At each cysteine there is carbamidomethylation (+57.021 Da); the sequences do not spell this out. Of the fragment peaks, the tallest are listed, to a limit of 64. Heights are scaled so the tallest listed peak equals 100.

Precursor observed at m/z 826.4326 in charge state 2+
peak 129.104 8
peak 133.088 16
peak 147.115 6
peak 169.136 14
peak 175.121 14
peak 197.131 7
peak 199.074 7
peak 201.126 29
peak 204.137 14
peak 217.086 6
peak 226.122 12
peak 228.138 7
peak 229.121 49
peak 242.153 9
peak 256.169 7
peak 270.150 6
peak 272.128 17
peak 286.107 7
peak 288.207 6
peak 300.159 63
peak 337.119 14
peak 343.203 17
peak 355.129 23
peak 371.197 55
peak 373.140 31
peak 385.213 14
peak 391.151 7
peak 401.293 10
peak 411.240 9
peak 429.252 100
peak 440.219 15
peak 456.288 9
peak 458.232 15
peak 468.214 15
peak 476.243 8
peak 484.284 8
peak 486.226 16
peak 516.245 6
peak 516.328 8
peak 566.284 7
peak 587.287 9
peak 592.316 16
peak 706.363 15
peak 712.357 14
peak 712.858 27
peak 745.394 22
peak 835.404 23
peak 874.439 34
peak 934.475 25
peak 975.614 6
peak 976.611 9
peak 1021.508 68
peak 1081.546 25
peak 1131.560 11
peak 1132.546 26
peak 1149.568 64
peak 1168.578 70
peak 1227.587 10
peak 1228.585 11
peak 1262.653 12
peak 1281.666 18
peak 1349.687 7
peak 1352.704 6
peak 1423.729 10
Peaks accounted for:
147.115	y1
204.137	y2
429.252	y4
592.316	y5
706.363	y6
835.404	y7
934.475	y8
1081.546	y9
1168.578	y10
1281.666	y11
1352.704	y12
1423.729	y13
229.121	b2
300.159	b3
371.197	b4
484.284	b5
129.104	y1-H2O
411.240	y4-H2O
201.126	a2
343.203	a4
456.288	a5
226.122	internal PQ
256.169	internal AAI
272.128	internal EAA
385.213	internal EAAI
Likeliest peptide: VEAAISFVENYPQGK (99%)
Mods: none
Error: +15.3 ppm
Protein match: Carbamate kinase (arcC, A0AAW8RBD1)
Residues: 276-290
Protein's organism: Carnobacterium divergens
Probable co-eluting peptide: ESSSIQFENDDLLR (2+), giving y1 175.121, b2 217.086, y2 288.207, b4 391.151, y3 401.293, y6 745.394, y7 874.439, y8 1021.508, y9 1149.568, y10 1262.653, y11 1349.687

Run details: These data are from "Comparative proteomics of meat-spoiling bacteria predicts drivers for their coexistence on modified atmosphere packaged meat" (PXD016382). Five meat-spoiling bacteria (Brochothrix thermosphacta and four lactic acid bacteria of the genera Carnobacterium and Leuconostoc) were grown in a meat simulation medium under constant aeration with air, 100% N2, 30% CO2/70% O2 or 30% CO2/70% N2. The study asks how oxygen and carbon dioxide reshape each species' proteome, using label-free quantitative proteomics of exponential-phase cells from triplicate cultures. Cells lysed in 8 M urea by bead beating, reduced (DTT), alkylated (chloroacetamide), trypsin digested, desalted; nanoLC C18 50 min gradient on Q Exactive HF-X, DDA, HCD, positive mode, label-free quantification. Experimental condition: material: bacterial cells; medium: meat simulation medium; time: exponential growth phase. Digestion protease: trypsin. Spectra were recorded on Q Exactive HF-X using HCD fragmentation.